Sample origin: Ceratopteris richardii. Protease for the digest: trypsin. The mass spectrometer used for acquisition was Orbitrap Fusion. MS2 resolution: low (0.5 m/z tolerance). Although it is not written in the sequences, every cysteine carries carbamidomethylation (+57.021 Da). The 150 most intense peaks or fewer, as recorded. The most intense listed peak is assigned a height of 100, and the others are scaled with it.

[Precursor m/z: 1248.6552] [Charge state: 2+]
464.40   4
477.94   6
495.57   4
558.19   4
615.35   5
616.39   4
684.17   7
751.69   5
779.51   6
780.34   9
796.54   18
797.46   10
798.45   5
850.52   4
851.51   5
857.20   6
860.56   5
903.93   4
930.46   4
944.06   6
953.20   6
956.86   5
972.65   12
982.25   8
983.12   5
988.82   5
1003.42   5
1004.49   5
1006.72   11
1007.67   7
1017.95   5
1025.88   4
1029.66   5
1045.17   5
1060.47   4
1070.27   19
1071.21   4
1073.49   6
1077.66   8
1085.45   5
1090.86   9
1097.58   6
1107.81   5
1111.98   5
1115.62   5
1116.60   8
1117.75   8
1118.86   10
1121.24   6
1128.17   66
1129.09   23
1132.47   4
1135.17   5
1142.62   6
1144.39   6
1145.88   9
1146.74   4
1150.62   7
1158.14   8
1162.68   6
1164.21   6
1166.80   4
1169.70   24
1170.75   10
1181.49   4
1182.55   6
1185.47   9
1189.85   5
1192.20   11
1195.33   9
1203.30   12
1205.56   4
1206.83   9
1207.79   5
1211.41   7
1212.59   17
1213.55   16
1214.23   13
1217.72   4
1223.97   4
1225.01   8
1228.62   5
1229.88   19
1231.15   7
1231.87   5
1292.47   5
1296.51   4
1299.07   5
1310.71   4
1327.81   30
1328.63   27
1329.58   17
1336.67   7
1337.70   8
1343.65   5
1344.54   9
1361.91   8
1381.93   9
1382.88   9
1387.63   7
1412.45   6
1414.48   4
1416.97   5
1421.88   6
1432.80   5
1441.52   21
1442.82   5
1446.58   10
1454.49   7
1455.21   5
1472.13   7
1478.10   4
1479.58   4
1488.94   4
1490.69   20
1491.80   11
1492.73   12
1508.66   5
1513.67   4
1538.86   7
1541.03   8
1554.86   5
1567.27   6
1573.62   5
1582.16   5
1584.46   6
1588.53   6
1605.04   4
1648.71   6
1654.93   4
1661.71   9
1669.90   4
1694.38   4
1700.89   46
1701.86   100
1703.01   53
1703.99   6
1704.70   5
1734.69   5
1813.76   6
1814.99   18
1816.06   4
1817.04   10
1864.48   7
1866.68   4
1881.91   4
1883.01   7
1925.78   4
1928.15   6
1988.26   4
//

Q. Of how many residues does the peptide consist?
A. Number of residues: 21.

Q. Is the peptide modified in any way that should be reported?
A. Yes, the peptide is modified: cyclisation to pyroglutamate on the N-terminus.

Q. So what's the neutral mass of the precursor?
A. Neutral mass: 2495.296 Da; formula: (m/z − 1.00728) × 2.

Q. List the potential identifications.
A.
  (pyro)-QKPAFQLPIYPDEEELQQVLK, probability 0.99

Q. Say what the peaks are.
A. 615.35 y5, 779.51 b7-17, 796.54 b7, 797.46 b7 isotope, 1006.72 b9, 1007.67 b9 isotope, 1115.62 y9, 1169.70 b10, 1170.75 b10 isotope, 1212.59 y10-18, 1213.55 y10-18 isotope, 1310.71 y11-17, 1327.81 y11, 1328.63 y11 isotope, 1381.93 b12, 1382.88 b12 isotope, 1490.69 y12, 1491.80 y12 isotope, 1492.73 b13-18, 1700.89 y14, 1881.91 b16

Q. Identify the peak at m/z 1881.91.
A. m/z 1881.91, ion b16, the first 16 residues (QKPAFQLPIYPDEEEL), charge 1+.

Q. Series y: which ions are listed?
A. y5, y9, y11, y12 and y14.

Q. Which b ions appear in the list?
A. b7, b9, b10, b12 and b16.

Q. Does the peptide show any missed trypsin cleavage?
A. Count: 0.